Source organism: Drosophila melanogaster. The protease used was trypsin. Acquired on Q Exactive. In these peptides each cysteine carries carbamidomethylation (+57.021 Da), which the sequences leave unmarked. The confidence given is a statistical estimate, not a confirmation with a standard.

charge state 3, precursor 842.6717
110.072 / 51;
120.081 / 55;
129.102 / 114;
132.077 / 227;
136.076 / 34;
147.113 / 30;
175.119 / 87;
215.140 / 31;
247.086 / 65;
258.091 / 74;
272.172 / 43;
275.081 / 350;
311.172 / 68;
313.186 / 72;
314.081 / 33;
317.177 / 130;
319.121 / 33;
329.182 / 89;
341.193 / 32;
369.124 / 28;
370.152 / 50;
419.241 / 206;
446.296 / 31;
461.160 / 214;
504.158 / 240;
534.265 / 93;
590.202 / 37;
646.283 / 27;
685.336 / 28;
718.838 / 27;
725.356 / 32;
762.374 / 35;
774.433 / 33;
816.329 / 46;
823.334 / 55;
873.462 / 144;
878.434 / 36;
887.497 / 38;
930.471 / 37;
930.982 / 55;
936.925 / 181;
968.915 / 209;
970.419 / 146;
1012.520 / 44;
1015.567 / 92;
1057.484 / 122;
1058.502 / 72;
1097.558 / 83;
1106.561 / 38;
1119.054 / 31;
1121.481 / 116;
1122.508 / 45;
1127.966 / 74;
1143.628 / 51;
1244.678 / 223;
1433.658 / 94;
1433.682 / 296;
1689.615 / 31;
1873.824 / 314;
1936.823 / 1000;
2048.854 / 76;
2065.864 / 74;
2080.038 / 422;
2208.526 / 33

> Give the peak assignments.
imm F (120.081) | y1 (175.119) | a2 (247.086) | internal PC (258.091) | y2 (272.172) | b2 (275.081) | internal PSK (313.186) | y3 (419.241) | b3 (461.160) | internal PCMD (504.158) | y4 (534.265) | b4 (590.202) | y6 (762.374) | y16++ (968.915) | y12 (1433.682) | y16 (1936.823) | y17-NH3 (2048.854) | y17 (2065.864)

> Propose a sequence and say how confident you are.
NCWEPCMDPSKPM(+15.99)DLDDFPR (prob. 0.90)

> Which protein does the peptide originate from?
GH26702p (CG4669, Q961F4), residues 376 to 395; number of other genes with the same peptide: 1.

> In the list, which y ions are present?
y1, y2, y3, y4, y6, y12, y16 and y17.